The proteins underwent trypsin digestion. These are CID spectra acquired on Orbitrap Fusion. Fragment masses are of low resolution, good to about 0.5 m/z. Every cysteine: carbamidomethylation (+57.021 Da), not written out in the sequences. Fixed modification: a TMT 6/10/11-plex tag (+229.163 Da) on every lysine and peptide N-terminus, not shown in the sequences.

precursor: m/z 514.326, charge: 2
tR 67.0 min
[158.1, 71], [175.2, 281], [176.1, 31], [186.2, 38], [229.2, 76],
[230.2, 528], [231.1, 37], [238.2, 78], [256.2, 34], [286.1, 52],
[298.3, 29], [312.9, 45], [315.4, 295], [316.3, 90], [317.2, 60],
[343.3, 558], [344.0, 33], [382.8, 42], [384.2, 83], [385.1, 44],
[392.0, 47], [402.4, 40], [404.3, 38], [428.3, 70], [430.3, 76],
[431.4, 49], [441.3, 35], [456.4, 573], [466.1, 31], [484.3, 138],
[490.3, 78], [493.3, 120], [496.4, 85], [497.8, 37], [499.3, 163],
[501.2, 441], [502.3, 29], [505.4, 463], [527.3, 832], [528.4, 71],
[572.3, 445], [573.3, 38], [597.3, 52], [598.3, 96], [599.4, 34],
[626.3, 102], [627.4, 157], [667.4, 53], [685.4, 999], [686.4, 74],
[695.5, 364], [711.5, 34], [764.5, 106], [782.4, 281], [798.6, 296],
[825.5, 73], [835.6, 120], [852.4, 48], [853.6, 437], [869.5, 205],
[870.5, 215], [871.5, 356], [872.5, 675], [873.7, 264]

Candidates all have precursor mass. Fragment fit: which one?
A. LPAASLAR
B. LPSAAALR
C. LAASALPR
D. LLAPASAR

D, namely LLAPASAR. b and y ions matched to peaks: 5 for A, 8 for B, 7 for C and 11 for D.

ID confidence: firm
Peak identities: 158.1 y1-NH3, 175.2 y1, 315.4 a1, 343.3 b1, 404.3 y4, 428.3 a2, 456.4 b2, 484.3 y5-NH3, 499.3 a3, 501.2 y5, 502.3 y5 isotope, 505.4 parent-H2O++, 527.3 b3, 528.4 b3 isotope, 572.3 y6, 573.3 y6 isotope, 685.4 y7, 686.4 y7 isotope, 695.5 b5, 764.5 b6-H2O, 782.4 b6, 825.5 a7, 835.6 b7-H2O, 853.6 b7